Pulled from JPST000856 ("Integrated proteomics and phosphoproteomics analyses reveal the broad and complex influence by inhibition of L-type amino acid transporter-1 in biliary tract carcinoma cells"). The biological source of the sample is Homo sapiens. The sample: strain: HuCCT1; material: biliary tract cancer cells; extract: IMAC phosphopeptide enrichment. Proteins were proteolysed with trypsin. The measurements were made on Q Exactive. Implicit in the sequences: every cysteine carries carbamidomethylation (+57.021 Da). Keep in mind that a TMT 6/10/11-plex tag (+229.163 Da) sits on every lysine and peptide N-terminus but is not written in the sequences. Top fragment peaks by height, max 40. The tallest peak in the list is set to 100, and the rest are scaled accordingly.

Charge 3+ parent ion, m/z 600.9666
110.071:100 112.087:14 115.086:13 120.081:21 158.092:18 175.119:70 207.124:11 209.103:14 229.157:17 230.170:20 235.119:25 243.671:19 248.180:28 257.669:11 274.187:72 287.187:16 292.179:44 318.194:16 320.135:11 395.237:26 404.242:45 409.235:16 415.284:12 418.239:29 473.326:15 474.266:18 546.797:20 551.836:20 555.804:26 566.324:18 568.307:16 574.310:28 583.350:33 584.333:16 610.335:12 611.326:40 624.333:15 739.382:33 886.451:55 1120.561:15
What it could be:
- ARGS[+79.9663]PHFQHAEVR, 99%
Chemical formula: C72[13C]4H119N25[15N]O23P | Bond coverage: 9 of 12 | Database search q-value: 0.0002 | Protein match: Angiomotin-like protein 2 (AMOTL2, Q9Y2J4) | Protein's organism: Homo sapiens | Observed mass: 1799.878 Da
Peak annotations:
y1 175.119
y2 274.187
y4 474.266
y5 611.326
y6 739.382
y7 886.451
y9 1120.561
b2^2 229.157
b3^2 257.669
y1-NH3 158.092
b4-H3PO4 583.350
b4-H3PO4^2 292.179
b6-H3PO4^2 409.235
b8-H3PO4^2 546.797
p-H3PO4^3 568.307
int PH-CO 207.124
int HA 209.103
int PH 235.119
imm. H 110.071
imm. R-NH3 112.087
imm. F 120.081
cleaved tag 230.170